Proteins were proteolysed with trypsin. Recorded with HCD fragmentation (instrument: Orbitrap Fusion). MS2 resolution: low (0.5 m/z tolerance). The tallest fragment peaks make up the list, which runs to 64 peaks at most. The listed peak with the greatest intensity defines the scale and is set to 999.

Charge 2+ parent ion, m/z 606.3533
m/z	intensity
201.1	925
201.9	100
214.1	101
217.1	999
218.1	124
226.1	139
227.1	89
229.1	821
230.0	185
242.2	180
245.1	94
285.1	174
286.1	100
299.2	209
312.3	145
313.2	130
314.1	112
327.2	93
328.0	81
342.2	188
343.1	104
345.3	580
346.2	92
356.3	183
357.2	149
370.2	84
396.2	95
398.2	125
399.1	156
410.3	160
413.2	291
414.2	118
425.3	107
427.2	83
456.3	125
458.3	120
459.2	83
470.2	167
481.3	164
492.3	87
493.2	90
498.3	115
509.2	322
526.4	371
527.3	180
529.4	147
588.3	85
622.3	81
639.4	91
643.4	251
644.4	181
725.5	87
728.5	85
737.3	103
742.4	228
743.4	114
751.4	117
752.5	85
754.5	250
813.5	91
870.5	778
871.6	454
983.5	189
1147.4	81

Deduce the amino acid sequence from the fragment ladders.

The precursor is at m/z 606.3533, its charge is 2+, and its neutral mass is 1210.692 Da.

y series (read from the C-terminus; start 19.018, water plus a proton):
y2 217.1: +198.1 = possibly P + T, or V + V
y3 345.3: +128.2 = K/Q
y4 458.3: +113.0 = L/I
y5 529.4: +71.1 = A
y6 643.4: +114.0 = N
y7 742.4: +99.0 = V
y8 813.5: +71.1 = A
y9 870.5: +57.0 = G
y10 983.5: +113.0 = L/I
Subtracting the last y ion from MH+: 228.2 = possibly D + L/I, or E + V, or M + P, or N + N

b ladder as read from the N-terminus, with a proton (1.007) as the base:
b2 229.1: +228.1 = possibly D + L/I, or E + V, or M + P, or N + N
b3 342.2: +113.1 = L/I
b4 399.1: +56.9 = G
b5 470.2: +71.1 = A
b? 754.5: +284.3 = possibly F + H, or H + M(+15.99), or K/Q + R

From these steps alone: (228.1 Da)LGAVNAL(K/Q)(198.1 Da). L stands for leucine or isoleucine, which have the same mass.

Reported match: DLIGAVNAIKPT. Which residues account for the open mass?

Gap 228.1 -> DL (228.111)
Gap 198.1 -> PT (198.100)
Peptide mass: 1210.692 Da (calculated).

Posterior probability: 99%
Labelled peaks: 201.1 = a(2), 217.1 = y(2), 229.1 = b(2), 327.2 = y(3)-H2O, 342.2 = b(3), 345.3 = y(3), 399.1 = b(4), 458.3 = y(4), 470.2 = b(5), 492.3 = y(10)^2, 529.4 = y(5), 643.4 = y(6), 737.3 = b(8)-NH3, 742.4 = y(7), 743.4 = y(7) isotope, 754.5 = b(8), 813.5 = y(8), 870.5 = y(9), 871.6 = y(9) isotope, 983.5 = y(10)